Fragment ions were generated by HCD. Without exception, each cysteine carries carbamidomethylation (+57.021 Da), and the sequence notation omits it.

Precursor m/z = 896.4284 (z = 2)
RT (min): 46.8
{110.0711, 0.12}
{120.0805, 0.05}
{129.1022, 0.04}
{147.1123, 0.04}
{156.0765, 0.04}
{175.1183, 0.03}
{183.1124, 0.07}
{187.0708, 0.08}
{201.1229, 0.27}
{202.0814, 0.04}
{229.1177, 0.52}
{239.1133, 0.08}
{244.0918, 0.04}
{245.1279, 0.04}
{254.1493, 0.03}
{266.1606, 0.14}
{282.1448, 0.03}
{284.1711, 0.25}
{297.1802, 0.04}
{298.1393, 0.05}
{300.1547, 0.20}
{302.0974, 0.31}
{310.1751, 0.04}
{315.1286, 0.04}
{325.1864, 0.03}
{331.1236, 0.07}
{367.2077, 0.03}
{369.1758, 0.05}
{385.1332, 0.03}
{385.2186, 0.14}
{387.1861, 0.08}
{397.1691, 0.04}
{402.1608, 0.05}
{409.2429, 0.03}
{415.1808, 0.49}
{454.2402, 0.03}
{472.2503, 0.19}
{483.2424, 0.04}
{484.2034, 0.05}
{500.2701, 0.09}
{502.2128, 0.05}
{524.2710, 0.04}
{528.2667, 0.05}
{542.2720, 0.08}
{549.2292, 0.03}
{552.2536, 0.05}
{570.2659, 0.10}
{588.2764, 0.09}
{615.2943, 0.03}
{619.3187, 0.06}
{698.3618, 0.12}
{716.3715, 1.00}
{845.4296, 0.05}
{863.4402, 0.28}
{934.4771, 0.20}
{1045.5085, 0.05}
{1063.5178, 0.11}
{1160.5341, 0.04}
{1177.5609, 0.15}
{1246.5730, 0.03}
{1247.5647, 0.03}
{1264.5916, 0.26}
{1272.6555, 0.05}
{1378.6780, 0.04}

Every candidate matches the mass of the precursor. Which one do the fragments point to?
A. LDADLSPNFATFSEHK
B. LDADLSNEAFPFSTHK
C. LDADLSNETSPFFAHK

LDADLSNEAFPFSTHK, listed as B. Matched ions (b and y): 9 for A, 16 for B and 11 for C.

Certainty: 0.99
Fragment annotation:
147.1123  y1
284.1711  y2
385.2186  y3
472.2503  y4
619.3187  y5
716.3715  y6
863.4402  y7
934.4771  y8
1063.5178  y9
1177.5609  y10
1264.5916  y11
229.1177  b2
300.1547  b3
415.1808  b4
528.2667  b5
615.2943  b6
129.1022  y1-H2O
266.1606  y2-H2O
367.2077  y3-H2O
454.2402  y4-H2O
698.3618  y6-H2O
845.4296  y7-H2O
1045.5085  y9-H2O
1160.5341  y10-NH3
1246.5730  y11-H2O
1247.5647  y11-NH3
282.1448  b3-H2O
397.1691  b4-H2O
201.1229  a2
387.1861  a4
500.2701  a5
187.0708  DA internal
202.0814  SN internal
239.1133  TH internal
244.0918  NE internal
245.1279  FP internal
302.0974  DAD internal
315.1286  NEA internal
331.1236  SNE internal
402.1608  SNEA internal
570.2659  PFSTH internal
110.0711  imm(H)
120.0805  imm(F)